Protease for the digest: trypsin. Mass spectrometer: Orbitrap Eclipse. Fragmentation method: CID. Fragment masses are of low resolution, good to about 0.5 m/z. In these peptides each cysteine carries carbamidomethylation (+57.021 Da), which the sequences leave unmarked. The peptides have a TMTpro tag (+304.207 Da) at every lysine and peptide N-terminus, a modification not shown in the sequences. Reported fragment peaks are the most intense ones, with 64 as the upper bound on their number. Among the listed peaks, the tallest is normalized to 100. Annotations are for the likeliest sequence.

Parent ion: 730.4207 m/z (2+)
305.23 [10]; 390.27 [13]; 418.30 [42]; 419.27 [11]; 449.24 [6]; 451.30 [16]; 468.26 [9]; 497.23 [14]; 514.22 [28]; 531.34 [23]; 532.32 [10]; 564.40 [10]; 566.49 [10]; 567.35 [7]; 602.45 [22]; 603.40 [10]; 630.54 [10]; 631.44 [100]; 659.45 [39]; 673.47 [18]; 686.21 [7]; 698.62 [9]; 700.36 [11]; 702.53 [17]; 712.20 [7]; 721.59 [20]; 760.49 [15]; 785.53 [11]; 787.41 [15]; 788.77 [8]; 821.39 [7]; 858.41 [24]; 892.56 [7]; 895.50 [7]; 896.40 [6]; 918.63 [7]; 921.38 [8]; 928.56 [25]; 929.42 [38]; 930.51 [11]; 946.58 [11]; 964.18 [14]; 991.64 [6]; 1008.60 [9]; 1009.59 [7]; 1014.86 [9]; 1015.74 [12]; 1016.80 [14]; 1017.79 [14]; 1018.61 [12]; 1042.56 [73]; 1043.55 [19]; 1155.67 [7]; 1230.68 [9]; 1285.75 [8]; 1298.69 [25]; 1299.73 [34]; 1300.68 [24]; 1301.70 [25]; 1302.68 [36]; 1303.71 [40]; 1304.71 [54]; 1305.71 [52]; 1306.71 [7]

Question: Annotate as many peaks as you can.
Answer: [(390.27, "a1"), (418.30, "b1"), (419.27, "b1 M+1"), (497.23, "y4-NH3"), (514.22, "y4"), (531.34, "b2"), (532.32, "b2 M+1"), (602.45, "b3"), (603.40, "b3 M+1"), (673.47, "b4"), (700.36, "y5"), (721.59, "precursor-H2O²⁺"), (760.49, "b5"), (787.41, "y6"), (858.41, "y7"), (918.63, "a6"), (928.56, "b6-H2O"), (929.42, "y8"), (930.51, "y8 M+1"), (946.58, "b6"), (1042.56, "y9"), (1285.75, "b9")]

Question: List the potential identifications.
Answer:
  ILAASWPQNR: high